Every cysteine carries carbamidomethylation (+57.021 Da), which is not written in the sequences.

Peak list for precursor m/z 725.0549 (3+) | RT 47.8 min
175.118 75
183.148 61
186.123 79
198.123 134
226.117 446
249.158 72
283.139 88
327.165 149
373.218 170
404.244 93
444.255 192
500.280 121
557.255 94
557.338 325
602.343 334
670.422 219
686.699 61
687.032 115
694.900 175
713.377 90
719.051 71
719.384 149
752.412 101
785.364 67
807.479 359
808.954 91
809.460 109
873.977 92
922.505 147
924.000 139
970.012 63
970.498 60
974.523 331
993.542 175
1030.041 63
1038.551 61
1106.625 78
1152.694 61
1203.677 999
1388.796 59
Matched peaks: 1203.677 [y11] | 226.117 [b2] | 807.479 [y7] | 602.343 [y11²⁺] | 974.523 [y18²⁺] | 557.338 [y5] | 670.422 [y6] | 444.255 [y4] | 993.542 [y9] | 694.900 [y13²⁺] | 373.218 [y3] | 327.165 [b3] | 719.384 [parent-NH3³⁺] | 922.505 [y8] | 924.000 [y17²⁺] | 198.123 [a2] | 809.460 [y15²⁺ 13C] | 752.412 [y14²⁺] | 557.255 [b5] | 404.244 [y7²⁺] | 808.954 [y15²⁺] | 186.123 [int. GK] | 1106.625 [y10] | 175.118 [y1] | 719.051 [parent-H2O³⁺] | 785.364 [b7] | 1030.041 [y19-NH3²⁺] | 1038.551 [y19²⁺] | 1388.796 [y13]
Best candidate: PQTTELDGKPLADHLLAPTR (prob. 99%)
Modified residues: none; Elemental formula: C95H157N27O31; Monoisotopic mass: 2172.1539 Da; Explained intensity: 86%; Bond coverage: 16 of 19; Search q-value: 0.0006; Peptide ends: one end was not made by the enzyme

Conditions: The protease used was trypsin. For these measurements the instrument was Orbitrap Fusion Lumos and fragmentation was done by HCD.